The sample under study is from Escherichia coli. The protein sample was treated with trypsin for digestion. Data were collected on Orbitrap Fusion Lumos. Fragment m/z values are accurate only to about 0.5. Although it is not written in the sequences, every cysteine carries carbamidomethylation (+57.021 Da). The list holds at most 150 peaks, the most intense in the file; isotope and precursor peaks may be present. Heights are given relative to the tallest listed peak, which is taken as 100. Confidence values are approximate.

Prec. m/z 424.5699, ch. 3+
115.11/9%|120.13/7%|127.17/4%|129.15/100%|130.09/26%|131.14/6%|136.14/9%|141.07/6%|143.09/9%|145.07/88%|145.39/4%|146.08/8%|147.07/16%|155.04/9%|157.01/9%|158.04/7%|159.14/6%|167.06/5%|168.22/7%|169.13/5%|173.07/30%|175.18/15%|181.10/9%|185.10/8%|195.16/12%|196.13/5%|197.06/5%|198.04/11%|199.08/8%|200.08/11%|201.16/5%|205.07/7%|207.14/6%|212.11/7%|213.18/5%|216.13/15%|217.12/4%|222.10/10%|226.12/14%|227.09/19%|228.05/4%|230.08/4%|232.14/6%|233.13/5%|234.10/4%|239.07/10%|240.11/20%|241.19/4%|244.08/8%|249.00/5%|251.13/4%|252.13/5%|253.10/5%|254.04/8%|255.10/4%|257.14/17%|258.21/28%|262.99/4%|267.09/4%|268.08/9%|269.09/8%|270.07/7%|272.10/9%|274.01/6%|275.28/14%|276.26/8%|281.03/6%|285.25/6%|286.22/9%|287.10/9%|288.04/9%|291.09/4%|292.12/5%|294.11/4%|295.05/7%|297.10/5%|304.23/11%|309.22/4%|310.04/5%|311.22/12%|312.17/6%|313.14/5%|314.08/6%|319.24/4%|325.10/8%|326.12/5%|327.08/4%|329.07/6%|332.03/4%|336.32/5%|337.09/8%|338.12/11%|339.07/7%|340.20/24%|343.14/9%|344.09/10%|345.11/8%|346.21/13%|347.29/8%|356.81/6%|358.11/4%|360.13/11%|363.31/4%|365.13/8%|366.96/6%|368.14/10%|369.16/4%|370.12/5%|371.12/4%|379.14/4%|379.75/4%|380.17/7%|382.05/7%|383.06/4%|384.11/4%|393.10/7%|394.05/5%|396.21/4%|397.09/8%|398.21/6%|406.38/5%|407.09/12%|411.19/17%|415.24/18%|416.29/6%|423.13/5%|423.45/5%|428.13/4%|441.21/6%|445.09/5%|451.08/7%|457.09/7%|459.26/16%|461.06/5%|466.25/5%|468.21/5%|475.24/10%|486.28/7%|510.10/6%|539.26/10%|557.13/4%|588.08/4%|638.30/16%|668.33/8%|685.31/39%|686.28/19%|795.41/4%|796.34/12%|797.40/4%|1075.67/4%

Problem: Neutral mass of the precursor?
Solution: Applying (m/z − 1.00728) × 3 yields 1270.688 Da.

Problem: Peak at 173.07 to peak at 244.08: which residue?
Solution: The distance between the peaks is 71.01, which fits the residue mass of alanine (A), 71.04.

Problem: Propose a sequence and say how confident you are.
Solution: TAASKQPELAQK
Conf.: 99%

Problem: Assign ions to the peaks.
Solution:
y1-H2O 129.15
a2 145.07
y1 147.07
b2-H2O 155.04
b2 173.07
a3 216.13
b3-H2O 226.12
b3 244.08
y2-H2O 257.14
y2 275.28
y6²⁺ or b7²⁺ 343.14
y3 346.21
b8²⁺ or y7²⁺ 407.09
y4 or b5 459.26
y6 685.31
y6 iso1 686.28

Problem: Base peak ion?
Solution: Ion: y1-H2O. m/z: 129.15. Corresponds to the last residue (K), charge 1+ after loss of water.

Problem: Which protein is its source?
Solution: Thiamine-binding periplasmic protein (thiB, P31550), residues 250 to 261.

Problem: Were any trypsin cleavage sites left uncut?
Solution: After K5; 1 in total.